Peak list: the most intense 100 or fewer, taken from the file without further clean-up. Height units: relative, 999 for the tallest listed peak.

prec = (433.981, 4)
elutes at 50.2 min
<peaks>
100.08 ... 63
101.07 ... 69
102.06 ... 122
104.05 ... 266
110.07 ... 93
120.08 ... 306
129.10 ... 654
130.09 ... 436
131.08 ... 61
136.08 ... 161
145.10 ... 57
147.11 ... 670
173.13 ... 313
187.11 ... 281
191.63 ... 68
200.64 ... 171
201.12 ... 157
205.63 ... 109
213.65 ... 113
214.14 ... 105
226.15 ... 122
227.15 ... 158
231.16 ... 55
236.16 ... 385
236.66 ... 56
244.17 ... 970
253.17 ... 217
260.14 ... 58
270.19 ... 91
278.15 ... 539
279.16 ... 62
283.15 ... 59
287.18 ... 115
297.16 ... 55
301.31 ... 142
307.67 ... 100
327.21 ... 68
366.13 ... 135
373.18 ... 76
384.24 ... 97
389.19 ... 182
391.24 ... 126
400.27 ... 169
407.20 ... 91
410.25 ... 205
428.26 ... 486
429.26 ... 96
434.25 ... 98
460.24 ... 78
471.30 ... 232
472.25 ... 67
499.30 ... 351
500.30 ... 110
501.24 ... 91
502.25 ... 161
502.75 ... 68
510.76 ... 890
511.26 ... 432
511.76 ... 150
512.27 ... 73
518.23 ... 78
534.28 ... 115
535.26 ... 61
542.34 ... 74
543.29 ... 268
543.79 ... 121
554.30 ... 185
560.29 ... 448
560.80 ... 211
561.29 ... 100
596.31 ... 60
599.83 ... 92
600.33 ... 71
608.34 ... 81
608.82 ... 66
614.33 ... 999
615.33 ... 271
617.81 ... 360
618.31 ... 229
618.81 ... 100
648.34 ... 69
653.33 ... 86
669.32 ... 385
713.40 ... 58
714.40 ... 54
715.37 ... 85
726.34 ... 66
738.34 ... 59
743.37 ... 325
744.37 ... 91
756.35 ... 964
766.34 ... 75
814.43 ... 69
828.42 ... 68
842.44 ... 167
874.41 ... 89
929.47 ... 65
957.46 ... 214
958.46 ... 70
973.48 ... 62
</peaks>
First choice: LRGTADVTRDLQEMK, secure
Mods: none
Formula: C71H125N23O25S
Explained intensity: 61%
Bonds covered: 12 of 14
Source protein: Solute carrier family 2, facilitated glucose transporter member 1 (Slc2a1, P17809)
Taxon: Mus musculus
Observed mass: 1731.895 Da
Residues whose order the peaks leave open: L1-R2, R9-D10
Ions assigned:
* 614.33 = b6
* 510.76 = y8²⁺
* 147.11 = y1
* 129.10 = y1-H2O
* 278.15 = y2
* 428.26 = b4
* 560.29 = y9²⁺
* 130.09 = y1-NH3
* 511.26 = y8²⁺ 13C
* 617.81 = y10²⁺
* 499.30 = b5
* 173.13 = internal VT-CO
* 615.33 = b6 13C
* 543.29 = b10²⁺
* 104.05 = immonium M
* 471.30 = a5
* 618.31 = y10²⁺ 13C
* 253.17 = b2-NH3
* 560.80 = y9²⁺ 13C
* 410.25 = b4-H2O
* 389.19 = y3-H2O
* 400.27 = a4
* 502.25 = y8-NH3²⁺
* 201.12 = internal VT
* 511.76 = y8²⁺ 13C2
* 102.06 = immonium E
* 543.79 = b10²⁺ 13C
* 534.28 = b10-H2O²⁺
* 500.30 = b5 13C
* 205.63 = b4-H2O²⁺
* 618.81 = y10²⁺ 13C2
* 307.67 = b6²⁺
* 561.29 = y9²⁺ 13C2
* 429.26 = b4 13C
* 599.83 = b11²⁺
* 270.19 = b2
* 407.20 = y3
* 653.33 = y11²⁺
* 460.24 = y7²⁺
* 518.23 = y4-NH3
* 373.18 = y6-H2O²⁺
* 512.27 = y8²⁺ 13C3
* 600.33 = b11²⁺ 13C
* 101.07 = immonium Q
* 648.34 = y5
* 502.75 = y8-NH3²⁺ 13C
* 327.21 = b3
* 472.25 = internal DVTR
* 279.16 = y2 13C
* 596.31 = b6-H2O
* 260.14 = y2-H2O
* 713.40 = b7
* 714.40 = b7 13C

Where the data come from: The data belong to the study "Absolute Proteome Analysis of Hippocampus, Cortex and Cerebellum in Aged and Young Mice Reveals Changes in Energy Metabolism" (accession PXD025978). The sample was prepared from Mus musculus. Conditions of this sample: strain: C57BL/10J; extract: SDS lysate, MED FASP LysC and trypsin digest. Cleavage enzyme: trypsin. Instrument used: Q Exactive HF. Fragmentation used: HCD.